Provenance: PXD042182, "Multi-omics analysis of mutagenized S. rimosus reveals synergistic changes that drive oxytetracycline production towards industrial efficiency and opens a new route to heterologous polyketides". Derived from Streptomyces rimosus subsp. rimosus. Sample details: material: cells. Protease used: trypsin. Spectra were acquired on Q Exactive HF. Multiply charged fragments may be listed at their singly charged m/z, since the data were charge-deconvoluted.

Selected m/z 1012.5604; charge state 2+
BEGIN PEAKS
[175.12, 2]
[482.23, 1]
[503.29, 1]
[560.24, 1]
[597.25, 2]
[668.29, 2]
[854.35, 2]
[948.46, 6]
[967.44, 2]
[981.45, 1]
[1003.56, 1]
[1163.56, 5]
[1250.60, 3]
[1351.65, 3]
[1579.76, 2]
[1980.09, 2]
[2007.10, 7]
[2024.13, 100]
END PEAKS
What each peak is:
y1 175.12
y5 503.29
p-18(2+) 1003.56
p 2024.13
Putative IDs:
1) RTAEELGVAPALLAEAGTVR | 60%
Neutral mass: 2023.106 Da